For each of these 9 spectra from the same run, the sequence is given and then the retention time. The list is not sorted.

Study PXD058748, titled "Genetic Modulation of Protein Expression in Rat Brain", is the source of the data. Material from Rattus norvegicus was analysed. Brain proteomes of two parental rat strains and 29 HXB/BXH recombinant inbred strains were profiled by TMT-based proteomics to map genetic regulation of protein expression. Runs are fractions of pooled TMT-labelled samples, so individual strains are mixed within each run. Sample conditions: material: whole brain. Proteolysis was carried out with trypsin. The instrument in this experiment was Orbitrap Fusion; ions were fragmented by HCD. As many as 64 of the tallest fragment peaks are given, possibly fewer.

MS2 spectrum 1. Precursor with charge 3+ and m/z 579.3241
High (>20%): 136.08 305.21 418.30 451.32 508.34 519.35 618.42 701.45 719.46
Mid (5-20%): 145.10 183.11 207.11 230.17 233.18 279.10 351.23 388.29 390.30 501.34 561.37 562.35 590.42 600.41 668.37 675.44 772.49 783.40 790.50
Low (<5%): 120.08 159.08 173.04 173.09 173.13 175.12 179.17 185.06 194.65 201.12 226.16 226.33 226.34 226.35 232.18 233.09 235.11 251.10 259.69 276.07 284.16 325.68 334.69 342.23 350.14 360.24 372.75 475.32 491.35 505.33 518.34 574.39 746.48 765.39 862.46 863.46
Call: [+304.2071]-LTVTAYDC[+57.0215]GK[+304.2071]
Posterior probability: 0.99
Marked peaks:
- 136.08: Y immonium
- 145.10: TA-CO internal
- 173.09: TA internal
- 173.13: TV-CO internal
- 183.11: TV-H2O internal
- 201.12: TV internal
- 207.11: AY-CO internal
- 226.16: y1(2+)
- 235.11: AY internal
- 251.10: YD-CO internal
- 276.07: DC[+57.0215] internal
- 279.10: YD internal
- 305.21: intact tag
- 334.69: y3(2+)
- 350.14: AYD internal
- 390.30: a1
- 418.30: b1
- 451.32: y1
- 491.35: a2
- 501.34: b2-H2O
- 508.34: y2
- 519.35: b2
- 590.42: a3
- 600.41: b3-H2O
- 618.42: b3
- 668.37: y3
- 701.45: b4-H2O
- 719.46: b4
- 765.39: y4-H2O
- 772.49: b5-H2O
- 783.40: y4
- 790.50: b5
tR = 95.4 min

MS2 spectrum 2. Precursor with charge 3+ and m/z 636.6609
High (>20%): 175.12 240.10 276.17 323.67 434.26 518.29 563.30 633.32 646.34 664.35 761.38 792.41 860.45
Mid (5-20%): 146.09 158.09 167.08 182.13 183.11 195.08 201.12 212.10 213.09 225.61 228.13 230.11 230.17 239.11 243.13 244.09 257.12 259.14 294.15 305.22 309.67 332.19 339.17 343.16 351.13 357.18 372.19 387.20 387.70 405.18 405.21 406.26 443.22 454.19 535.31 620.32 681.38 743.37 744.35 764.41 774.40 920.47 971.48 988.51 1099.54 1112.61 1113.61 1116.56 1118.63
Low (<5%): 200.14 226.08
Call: [+304.2071]-EETQQQVQDLETR
Posterior probability: 0.99
Marked peaks:
- 158.09: y1-NH3
- 175.12: y1
- 200.14: QV-CO internal
- 212.10: TQ-H2O internal
- 228.13: QV internal
- 230.11: TQ internal
- 243.13: LE internal
- 244.09: QD internal
- 257.12: QQ internal
- 259.14: y2-NH3
- 276.17: y2
- 305.22: intact tag
- 343.16: VQD internal
- 357.18: QDL internal
- 372.19: y6-H2O(2+)
- 387.20: y3-H2O
- 405.21: y3
- 406.26: a1
- 434.26: b1
- 518.29: y4
- 535.31: a2
- 563.30: b2
- 633.32: y5
- 646.34: b3-H2O
- 664.35: b3
- 743.37: y6-H2O
- 744.35: y6-NH3
- 761.38: y6
- 764.41: a4
- 774.40: b4-H2O
- 792.41: b4
- 860.45: y7
- 920.47: b5
- 971.48: y8-NH3
- 988.51: y8
- 1099.54: y9-NH3
- 1116.56: y9
tR = 63.6 min

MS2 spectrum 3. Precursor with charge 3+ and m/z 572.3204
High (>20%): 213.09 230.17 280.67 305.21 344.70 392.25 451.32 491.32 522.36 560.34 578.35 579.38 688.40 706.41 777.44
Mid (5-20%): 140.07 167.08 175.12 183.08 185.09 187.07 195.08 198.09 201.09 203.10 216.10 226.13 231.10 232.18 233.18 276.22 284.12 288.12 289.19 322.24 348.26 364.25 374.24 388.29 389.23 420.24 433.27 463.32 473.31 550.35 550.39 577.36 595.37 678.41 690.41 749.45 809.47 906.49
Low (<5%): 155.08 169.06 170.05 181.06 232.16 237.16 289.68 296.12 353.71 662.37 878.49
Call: [+304.2071]-SVSQAETEGAK[+304.2071]
Posterior probability: 0.99
Marked peaks:
- 169.06: EG-H2O internal
- 183.08: AE-H2O internal
- 187.07: EG internal
- 198.09: SQ-H2O internal
- 201.09: AE internal
- 203.10: ET-CO internal
- 213.09: ET-H2O internal
- 216.10: SQ internal
- 231.10: ET internal
- 288.12: TEG internal
- 305.21: intact tag
- 364.25: a1
- 392.25: b1
- 451.32: y1
- 463.32: a2
- 473.31: b2-H2O
- 491.32: b2
- 522.36: y2
- 550.35: a3
- 560.34: b3-H2O
- 578.35: b3
- 579.38: y3
- 678.41: a4
- 688.40: b4-H2O
- 690.41: y4-H2O
- 706.41: b4
- 749.45: a5
- 777.44: b5
- 809.47: y5
- 878.49: a6
- 906.49: b6
tR = 55.0 min

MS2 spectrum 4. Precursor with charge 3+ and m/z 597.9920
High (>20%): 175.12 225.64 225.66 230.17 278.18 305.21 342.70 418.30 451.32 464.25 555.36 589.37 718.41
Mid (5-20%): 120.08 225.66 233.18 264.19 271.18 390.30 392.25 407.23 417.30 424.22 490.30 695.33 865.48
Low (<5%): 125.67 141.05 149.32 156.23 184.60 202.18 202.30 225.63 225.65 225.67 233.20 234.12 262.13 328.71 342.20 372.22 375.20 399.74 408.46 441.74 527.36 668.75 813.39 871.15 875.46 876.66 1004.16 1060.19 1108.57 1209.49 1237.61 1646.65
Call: [+304.2071]-LHEENFEVTTLR
Posterior probability: 0.99
Marked peaks:
- 120.08: F immonium
- 175.12: y1
- 271.18: y2-NH3
- 278.18: b2(2+)
- 305.21: intact tag
- 342.70: b3(2+)
- 372.22: y3-NH3
- 390.30: a1
- 407.23: b4(2+)
- 418.30: b1
- 464.25: b5(2+)
- 490.30: y4
- 527.36: a2
- 555.36: b2
- 589.37: y5
- 718.41: y6
- 865.48: y7
- 1108.57: y9
- 1237.61: y10
tR = 92.5 min

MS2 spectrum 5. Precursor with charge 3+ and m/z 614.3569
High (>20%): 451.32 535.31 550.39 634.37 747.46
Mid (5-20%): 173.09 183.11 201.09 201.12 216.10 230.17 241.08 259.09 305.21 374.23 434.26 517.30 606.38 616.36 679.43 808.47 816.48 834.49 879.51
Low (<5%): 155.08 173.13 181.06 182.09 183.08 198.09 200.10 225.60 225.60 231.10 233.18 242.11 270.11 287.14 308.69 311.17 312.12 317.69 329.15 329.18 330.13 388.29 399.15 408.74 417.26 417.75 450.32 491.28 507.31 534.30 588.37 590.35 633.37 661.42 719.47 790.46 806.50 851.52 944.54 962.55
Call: [+304.2071]-ETVLSQAEEVK[+304.2071]
Posterior probability: 0.99
Marked peaks:
- 173.09: AE-CO internal
- 173.13: TV-CO internal
- 183.08: AE-H2O internal
- 183.11: TV-H2O internal
- 198.09: SQ-H2O internal
- 200.10: QA internal
- 201.09: AE internal
- 201.12: TV internal
- 216.10: SQ internal
- 231.10: EE-CO internal
- 241.08: EE-H2O internal
- 259.09: EE internal
- 287.14: SQA internal
- 305.21: intact tag
- 311.17: LSQ-H2O internal
- 312.12: AEE-H2O internal
- 329.15: QAE internal
- 329.18: LSQ internal
- 330.13: AEE internal
- 434.26: b1
- 451.32: y1
- 507.31: a2
- 517.30: b2-H2O
- 535.31: b2
- 550.39: y2
- 606.38: a3
- 616.36: b3-H2O
- 634.37: b3
- 661.42: y3-H2O
- 679.43: y3
- 719.47: a4
- 747.46: b4
- 790.46: y4-H2O
- 806.50: a5
- 808.47: y4
- 816.48: b5-H2O
- 834.49: b5
- 879.51: y5
- 944.54: b6-H2O
- 962.55: b6
tR = 97.3 min

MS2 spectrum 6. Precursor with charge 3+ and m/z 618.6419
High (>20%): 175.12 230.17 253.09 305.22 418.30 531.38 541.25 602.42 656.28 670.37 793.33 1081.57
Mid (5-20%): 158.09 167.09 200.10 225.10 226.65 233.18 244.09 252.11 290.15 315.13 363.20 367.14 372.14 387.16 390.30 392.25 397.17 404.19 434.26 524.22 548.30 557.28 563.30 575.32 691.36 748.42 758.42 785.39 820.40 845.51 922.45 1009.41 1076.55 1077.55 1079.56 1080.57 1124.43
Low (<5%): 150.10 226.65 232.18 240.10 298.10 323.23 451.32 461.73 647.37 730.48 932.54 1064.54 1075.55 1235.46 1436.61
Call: [+304.2071]-LLAQDSEHDHNDR
Posterior probability: 0.99
Marked peaks:
- 158.09: y1-NH3
- 175.12: y1
- 200.10: AQ internal
- 225.10: HD-CO internal
- 244.09: QD internal
- 252.11: HN internal
- 253.09: HD internal
- 290.15: y2
- 305.22: intact tag
- 315.13: AQD internal
- 367.14: DHN internal
- 387.16: y3-NH3
- 390.30: a1
- 397.17: y6(2+)
- 404.19: y3
- 418.30: b1
- 524.22: y4-NH3
- 531.38: b2
- 541.25: y4
- 602.42: b3
- 656.28: y5
- 730.48: b4
- 793.33: y6
- 845.51: b5
- 932.54: b6
- 1009.41: y8
- 1124.43: y9
- 1235.46: y10-NH3
- 1436.61: y12
tR = 37.5 min

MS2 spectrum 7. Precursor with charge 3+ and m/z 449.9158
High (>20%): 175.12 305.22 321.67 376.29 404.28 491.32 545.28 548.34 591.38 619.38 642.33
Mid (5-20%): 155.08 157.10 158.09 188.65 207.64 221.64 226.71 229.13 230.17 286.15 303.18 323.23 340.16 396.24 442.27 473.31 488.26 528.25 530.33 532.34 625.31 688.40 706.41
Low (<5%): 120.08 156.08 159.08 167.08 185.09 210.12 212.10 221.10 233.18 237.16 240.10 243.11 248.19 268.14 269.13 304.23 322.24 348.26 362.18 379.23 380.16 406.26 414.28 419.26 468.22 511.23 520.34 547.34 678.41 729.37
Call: [+304.2071]-VSGASPGGQQR
Posterior probability: 0.99
Marked peaks:
- 155.08: PG internal
- 157.10: SP-CO internal
- 158.09: y1-NH3
- 159.08: AS internal
- 167.08: SP-H2O internal
- 175.12: y1
- 185.09: SP internal
- 212.10: PGG internal
- 243.11: GGQ internal
- 286.15: y2-NH3
- 303.18: y2
- 305.22: intact tag
- 321.67: y6(2+)
- 340.16: PGGQ internal
- 376.29: a1
- 404.28: b1
- 468.22: PGGQQ internal
- 473.31: b2-H2O
- 488.26: y4
- 491.32: b2
- 520.34: a3
- 528.25: y5-NH3
- 530.33: b3-H2O
- 545.28: y5
- 548.34: b3
- 591.38: a4
- 619.38: b4
- 625.31: y6-NH3
- 642.33: y6
- 678.41: a5
- 688.40: b5-H2O
- 706.41: b5
- 729.37: y7
tR = 28.8 min

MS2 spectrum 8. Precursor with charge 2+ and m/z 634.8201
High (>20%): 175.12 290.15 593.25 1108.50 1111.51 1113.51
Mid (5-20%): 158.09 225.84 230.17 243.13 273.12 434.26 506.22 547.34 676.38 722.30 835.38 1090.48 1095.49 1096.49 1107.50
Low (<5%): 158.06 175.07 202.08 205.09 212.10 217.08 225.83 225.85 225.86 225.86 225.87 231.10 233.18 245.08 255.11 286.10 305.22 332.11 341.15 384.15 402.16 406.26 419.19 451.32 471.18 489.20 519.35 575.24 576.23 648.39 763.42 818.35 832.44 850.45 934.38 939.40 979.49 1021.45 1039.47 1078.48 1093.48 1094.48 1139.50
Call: [+304.2071]-ELESSEDR
Posterior probability: 0.99
Marked peaks:
- 158.09: y1-NH3
- 175.07: SS internal
- 175.12: y1
- 217.08: ES internal
- 243.13: LE internal
- 245.08: ED internal
- 273.12: y2-NH3
- 290.15: y2
- 305.22: intact tag
- 332.11: SED internal
- 402.16: y3-NH3
- 406.26: a1
- 419.19: y3
- 434.26: b1
- 489.20: y4-NH3
- 506.22: y4
- 519.35: a2
- 547.34: b2
- 575.24: y5-H2O
- 576.23: y5-NH3
- 593.25: y5
- 648.39: a3
- 676.38: b3
- 722.30: y6
- 763.42: b4
- 818.35: y7-NH3
- 832.44: b5-H2O
- 835.38: y7
- 850.45: b5
- 979.49: b6
tR = 32.2 min

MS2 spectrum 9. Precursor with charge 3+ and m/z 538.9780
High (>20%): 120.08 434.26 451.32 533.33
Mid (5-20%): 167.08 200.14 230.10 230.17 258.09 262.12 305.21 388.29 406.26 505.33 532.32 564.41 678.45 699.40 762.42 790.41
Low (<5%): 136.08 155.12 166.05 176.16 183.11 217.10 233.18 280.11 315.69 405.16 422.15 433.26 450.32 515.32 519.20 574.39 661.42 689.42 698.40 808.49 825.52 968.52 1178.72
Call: [+304.2071]-EVPC[+57.0215]FNIK[+304.2071]
Posterior probability: 0.99
Marked peaks:
- 120.08: F immonium
- 230.10: PC[+57.0215]-CO internal
- 258.09: PC[+57.0215] internal
- 262.12: FN internal
- 305.21: intact tag
- 405.16: PC[+57.0215]F internal
- 406.26: a1
- 422.15: C[+57.0215]FN internal
- 434.26: b1
- 451.32: y1
- 505.33: a2
- 515.32: b2-H2O
- 519.20: PC[+57.0215]FN internal
- 533.33: b2
- 564.41: y2
- 661.42: y3-NH3
- 678.45: y3
- 762.42: a4
- 790.41: b4
- 808.49: y4-NH3
- 825.52: y4
- 968.52: y5-NH3
tR = 101.4 min